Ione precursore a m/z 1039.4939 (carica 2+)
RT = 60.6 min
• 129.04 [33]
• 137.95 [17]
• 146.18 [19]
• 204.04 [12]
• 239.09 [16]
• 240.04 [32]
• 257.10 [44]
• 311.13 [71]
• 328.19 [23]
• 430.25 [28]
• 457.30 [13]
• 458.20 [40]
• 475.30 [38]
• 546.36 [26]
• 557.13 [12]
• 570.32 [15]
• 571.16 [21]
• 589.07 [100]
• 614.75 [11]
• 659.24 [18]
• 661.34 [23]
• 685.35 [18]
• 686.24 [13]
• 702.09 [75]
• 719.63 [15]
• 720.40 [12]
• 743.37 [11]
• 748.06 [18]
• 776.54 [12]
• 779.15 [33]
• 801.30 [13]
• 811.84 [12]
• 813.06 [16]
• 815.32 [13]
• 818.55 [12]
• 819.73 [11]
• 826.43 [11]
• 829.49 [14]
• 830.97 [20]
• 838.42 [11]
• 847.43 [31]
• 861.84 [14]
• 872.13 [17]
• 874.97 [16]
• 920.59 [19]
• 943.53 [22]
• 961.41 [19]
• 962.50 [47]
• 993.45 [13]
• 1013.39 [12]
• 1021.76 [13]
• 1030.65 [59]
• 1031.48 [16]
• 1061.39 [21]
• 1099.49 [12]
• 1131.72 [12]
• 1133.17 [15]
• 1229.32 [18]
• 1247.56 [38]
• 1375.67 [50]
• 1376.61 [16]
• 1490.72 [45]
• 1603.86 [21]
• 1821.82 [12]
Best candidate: QQAFIDGAWVDADN[Deamidated]GQTIK
Reliability: 98%
Monoisotopic mass: 2076.9752 Da | Mass error: -1.0 ppm | Intensity explained: 53% | Backbone bonds with an ion: 12 of 18 | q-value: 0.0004 | Precursor neutral mass: 2076.973 Da | Stretches of unproven order: G7-A8, G15-K19
Ion assignments: y1-18 129.04, b2-18 239.09, b2-17 240.04, b2 257.10, b3-17 311.13, b3 328.19, b4-18 457.30, b4-17 458.20, b4 475.30, y5 546.36, b5-18 570.32, b5-17 571.16, y6 661.34, b6-18 685.35, b7-17 743.37, y7 776.54, y8-18 829.49, y8 847.43, y9 962.50, parent-18^2 1030.65, y10 1061.39, b10-17 1099.49, y11 1247.56, y13 1375.67, y13 isotope 1376.61, y14 1490.72, y15 1603.86, y17 1821.82

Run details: Enzyme: trypsin. Peptides were fragmented with HCD and the spectra were recorded on Orbitrap Fusion. Fragments were measured at unit resolution, so match them within 0.5 m/z.